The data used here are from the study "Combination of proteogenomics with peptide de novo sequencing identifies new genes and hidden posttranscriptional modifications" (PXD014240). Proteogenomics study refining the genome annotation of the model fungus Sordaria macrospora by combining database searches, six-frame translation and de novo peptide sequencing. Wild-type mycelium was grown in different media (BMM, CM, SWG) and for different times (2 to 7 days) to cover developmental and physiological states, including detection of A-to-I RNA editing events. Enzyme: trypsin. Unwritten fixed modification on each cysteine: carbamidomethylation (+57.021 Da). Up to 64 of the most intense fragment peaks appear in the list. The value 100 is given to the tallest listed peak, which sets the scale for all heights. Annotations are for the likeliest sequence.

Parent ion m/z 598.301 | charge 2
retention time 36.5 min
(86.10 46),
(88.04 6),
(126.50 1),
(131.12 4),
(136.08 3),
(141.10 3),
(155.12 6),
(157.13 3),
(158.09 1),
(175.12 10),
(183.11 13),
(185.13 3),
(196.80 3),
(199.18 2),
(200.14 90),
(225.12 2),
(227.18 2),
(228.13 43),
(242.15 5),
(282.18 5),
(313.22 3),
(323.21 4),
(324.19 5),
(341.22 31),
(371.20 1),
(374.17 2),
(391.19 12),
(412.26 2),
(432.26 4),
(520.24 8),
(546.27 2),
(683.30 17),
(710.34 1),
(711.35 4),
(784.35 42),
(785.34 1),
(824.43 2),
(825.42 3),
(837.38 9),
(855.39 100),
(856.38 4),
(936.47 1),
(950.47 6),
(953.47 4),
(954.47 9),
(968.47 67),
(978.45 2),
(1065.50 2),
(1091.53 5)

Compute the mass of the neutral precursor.
It is 1194.587 Da, since (m/z − 1.00728) × 2 gives that value.

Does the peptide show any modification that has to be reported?
None.

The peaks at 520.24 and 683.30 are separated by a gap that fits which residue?
Gap: 163.06 | Match: tyrosine (Y) | Residue mass: 163.06

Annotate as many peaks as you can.
y1	175.12
y3	391.19
y4	520.24
y5	683.30
y6	784.35
y7	855.39
y8	968.47
b2	228.13
b3	341.22
b4	412.26
y1-17	158.09
y3-17	374.17
y7-18	837.38
y8-18	950.47
b3-18	323.21
b3-17	324.19
a2	200.14
a3	313.22
int LA-28	157.13
int LA	185.13
int LL-28	199.18
int LL	227.18
imm. L/I	86.10
imm. Y	136.08

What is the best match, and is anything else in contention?
NLLATYESER
Probability: 0.99
Also possible: none in contention

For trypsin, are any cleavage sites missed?
Zero missed sites.